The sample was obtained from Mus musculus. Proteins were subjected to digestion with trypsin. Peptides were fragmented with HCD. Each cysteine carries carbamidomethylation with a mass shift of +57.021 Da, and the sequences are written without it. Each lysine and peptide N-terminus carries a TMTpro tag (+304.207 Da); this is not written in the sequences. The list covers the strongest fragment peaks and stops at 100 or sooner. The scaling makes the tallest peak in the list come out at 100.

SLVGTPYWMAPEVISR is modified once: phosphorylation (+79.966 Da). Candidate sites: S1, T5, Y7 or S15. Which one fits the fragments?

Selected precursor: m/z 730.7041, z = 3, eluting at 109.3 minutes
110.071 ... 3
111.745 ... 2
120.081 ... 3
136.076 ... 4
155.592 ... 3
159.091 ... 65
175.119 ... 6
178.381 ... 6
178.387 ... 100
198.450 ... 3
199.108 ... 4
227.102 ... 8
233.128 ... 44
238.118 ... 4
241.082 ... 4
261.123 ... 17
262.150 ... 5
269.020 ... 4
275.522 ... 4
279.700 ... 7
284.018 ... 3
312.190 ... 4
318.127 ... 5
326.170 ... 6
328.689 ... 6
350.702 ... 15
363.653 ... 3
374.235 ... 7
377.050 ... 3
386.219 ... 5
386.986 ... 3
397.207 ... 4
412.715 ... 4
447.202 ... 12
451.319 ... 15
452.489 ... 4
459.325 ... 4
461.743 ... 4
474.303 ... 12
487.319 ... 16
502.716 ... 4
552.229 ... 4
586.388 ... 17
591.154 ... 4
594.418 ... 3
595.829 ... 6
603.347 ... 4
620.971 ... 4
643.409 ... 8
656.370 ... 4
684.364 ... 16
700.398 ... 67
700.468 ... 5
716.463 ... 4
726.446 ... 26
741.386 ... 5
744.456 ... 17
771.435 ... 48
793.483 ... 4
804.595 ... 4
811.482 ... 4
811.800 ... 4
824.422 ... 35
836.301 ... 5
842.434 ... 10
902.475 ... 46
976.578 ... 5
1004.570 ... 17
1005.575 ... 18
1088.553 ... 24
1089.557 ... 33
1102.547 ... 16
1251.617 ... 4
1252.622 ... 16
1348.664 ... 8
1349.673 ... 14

S(ph)LVGTPYWMAPEVISR, with S1 as the site. For b3 at 684.364 and b4 at 741.386, S1 gives a match and placement on T5 gives none. S1 fits b3 at 684.364, b5 at 842.434 and y11 at 1348.664; the alternative, Y7, fails to. There is a fit between y6 at 700.398, y7 at 771.435 and y8 at 902.475 and S1, and none between y6 at 700.398, y7 at 771.435 and y8 at 902.475 and S15.

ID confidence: 0.99
Peak assignments: y1 at 175.119 | y2 at 262.150 | y4 at 474.303 | y5 at 603.347 | y6 at 700.398 | y6^2 at 350.702 | y7 at 771.435 | y7^2 at 386.219 | y8 at 902.475 | y9 at 1088.553 | y10 at 1251.617 | y11 at 1348.664 | b3 at 684.364 | b4 at 741.386 | b5 at 842.434 | b7 at 1102.547 | b2-H3PO4 at 487.319 | b3-H3PO4 at 586.388 | b4-H3PO4 at 643.409 | b5-H3PO4 at 744.456 | b5-H2O at 824.422 | b7-H3PO4 at 1004.570 | a3 at 656.370 | internal-TP at 199.108 | internal-PE at 227.102 | internal-PY-CO at 233.128 | internal-PY at 261.123 | internal-WM at 318.127 | internal-PEV at 326.170 | internal-APEV at 397.207 | internal-PYW at 447.202 | internal-YWMA at 552.229 | immonium Y at 136.076 | immonium W at 159.091 | b7-H3PO4 isotope at 1005.575